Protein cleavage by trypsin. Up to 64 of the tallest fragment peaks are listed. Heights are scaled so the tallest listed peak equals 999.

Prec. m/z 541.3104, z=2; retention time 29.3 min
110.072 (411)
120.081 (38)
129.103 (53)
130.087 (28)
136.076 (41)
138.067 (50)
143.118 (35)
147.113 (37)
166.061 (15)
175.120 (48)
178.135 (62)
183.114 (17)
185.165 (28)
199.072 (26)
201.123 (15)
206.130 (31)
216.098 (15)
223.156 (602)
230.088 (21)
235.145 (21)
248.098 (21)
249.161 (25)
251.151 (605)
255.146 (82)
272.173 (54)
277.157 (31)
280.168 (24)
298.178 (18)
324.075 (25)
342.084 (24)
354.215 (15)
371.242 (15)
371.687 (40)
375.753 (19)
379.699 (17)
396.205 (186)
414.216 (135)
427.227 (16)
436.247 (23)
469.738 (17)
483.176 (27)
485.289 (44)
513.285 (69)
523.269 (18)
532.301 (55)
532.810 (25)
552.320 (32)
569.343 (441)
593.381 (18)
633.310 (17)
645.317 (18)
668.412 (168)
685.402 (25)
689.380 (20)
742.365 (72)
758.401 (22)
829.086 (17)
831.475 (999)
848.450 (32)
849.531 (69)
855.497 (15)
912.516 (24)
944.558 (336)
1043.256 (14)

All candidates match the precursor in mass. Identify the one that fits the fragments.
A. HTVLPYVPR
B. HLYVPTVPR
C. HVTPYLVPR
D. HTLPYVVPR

The answer is B.

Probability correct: 0.99
Annotation: 175.120 (y1), 272.173 (y2), 371.242 (y3), 569.343 (y5), 668.412 (y6), 831.475 (y7), 944.558 (y8), 251.151 (b2), 414.216 (b3), 513.285 (b4), 255.146 (y2-17), 354.215 (y3-17), 552.320 (y5-17), 396.205 (b3-18), 223.156 (a2), 485.289 (a4), 183.114 (internal TV-18), 201.123 (internal TV), 249.161 (internal LY-28), 277.157 (internal LY), 280.168 (internal VPT-18), 298.178 (internal VPT), 110.072 (Imm-H), 136.076 (Imm-Y)